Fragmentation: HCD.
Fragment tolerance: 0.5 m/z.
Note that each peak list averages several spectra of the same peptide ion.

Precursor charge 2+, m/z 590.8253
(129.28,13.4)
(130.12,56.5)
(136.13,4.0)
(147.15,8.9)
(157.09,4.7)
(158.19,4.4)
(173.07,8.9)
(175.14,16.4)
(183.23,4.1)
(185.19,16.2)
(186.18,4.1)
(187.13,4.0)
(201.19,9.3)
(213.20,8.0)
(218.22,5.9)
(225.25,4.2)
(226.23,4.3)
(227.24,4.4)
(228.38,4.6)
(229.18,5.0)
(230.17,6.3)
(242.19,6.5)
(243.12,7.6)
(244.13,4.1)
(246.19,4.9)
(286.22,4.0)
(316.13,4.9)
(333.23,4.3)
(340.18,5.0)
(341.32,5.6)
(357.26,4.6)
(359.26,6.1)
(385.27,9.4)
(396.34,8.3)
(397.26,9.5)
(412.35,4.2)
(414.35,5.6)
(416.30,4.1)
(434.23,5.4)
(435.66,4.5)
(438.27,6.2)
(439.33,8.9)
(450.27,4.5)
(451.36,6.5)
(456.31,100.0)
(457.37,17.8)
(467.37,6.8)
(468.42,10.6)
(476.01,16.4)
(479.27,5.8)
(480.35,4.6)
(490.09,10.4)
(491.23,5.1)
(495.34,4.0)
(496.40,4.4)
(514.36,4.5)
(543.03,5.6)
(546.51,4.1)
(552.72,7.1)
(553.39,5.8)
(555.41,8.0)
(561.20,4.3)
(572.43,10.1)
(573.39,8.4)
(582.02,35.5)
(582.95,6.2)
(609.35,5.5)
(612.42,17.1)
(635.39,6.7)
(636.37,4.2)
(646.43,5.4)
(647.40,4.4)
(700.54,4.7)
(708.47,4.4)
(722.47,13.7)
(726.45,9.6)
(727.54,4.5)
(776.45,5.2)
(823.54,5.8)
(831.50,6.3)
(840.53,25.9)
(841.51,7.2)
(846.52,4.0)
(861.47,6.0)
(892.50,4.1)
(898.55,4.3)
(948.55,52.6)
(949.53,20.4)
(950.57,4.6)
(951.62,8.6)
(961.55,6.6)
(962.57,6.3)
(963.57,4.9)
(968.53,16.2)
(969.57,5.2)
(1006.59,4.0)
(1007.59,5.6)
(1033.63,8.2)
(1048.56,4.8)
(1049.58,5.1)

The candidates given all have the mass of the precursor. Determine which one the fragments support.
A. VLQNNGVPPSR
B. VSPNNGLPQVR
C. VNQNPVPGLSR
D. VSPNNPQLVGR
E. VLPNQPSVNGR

A, that is, VLQNNGVPPSR. The matched b and y ions number 11 for A, 4 for B, 4 for C, 7 for D and 6 for E.

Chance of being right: 0.99
Peak identities:
175.14  y1
185.19  a2
213.20  b2
359.26  y3
439.33  y4-NH3
456.31  y4
457.37  y4 13C
476.01  y9-H2O²⁺
555.41  y5
582.02  parent-H2O²⁺
609.35  b6-NH3
612.42  y6
726.45  y7
727.54  y7 13C
840.53  y8
841.51  y8 13C
968.53  y9
969.57  y9 13C
1006.59  b10